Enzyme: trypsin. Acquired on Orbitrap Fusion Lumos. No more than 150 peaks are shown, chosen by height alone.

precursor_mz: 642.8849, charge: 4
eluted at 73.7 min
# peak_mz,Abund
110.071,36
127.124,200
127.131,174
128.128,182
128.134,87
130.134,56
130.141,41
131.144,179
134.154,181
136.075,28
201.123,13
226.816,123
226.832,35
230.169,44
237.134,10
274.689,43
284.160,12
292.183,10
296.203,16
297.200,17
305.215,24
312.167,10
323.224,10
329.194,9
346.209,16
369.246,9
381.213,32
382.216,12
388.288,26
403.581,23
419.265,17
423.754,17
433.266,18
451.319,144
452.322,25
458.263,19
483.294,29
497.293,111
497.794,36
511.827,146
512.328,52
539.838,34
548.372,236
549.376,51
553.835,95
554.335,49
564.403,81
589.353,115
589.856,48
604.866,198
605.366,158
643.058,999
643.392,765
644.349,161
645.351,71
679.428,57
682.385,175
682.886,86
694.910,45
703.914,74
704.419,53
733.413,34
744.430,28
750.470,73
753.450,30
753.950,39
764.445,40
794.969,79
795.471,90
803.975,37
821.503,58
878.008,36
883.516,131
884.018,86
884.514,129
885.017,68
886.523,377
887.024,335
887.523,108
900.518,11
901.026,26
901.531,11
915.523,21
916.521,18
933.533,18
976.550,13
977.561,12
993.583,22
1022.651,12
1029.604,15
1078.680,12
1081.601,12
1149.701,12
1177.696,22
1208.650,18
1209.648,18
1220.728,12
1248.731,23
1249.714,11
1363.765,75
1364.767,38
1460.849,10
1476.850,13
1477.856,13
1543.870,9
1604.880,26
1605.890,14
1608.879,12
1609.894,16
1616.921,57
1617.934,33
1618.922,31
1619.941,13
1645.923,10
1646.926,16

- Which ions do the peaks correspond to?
    451.319 y(1)+ +K(tmtpro)
  548.372 y(2)+ +P
  274.689 y(2)++
  764.445 y(4)+ +SE
  1022.651 b(4)+
  511.827 b(4)++
  604.866 b(5)++ +W
  703.914 b(7)++ +PT
  753.450 b(8)++ +V
  803.975 b(9)++ +T
  694.910 b(7)-H2O++
  794.969 b(9)-H2O++
  305.215 cleaved tag
  127.124 reporter
  127.131 reporter
  128.128 reporter
  128.134 reporter
  130.134 reporter
  130.141 reporter
  131.144 reporter
  134.154 reporter
  452.322 y(1)+ iso1
  512.328 b(4)++ iso1
  549.376 y(2)+ iso1
  605.366 b(5)++ iso1
  704.419 b(7)++ iso1
  753.950 b(8)++ iso1
  795.471 b(9)-H2O++ iso1

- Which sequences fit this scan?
  1. (tmtpro)-VK(tmtpro)ADWPTVTVVSEPK(tmtpro) | firm
Probably mixed in: (tmtpro)-RLYQQLAADLK(tmtpro) [z=3] - y(2)+ 564.403, y(3)+ 679.428, y(4)+ 750.470, y(5)+ 821.503, b(5)+ 993.583, b(7)+ 1177.696, b(8)+ 1248.731, b(9)+ 1363.765, b(10)+ 1476.850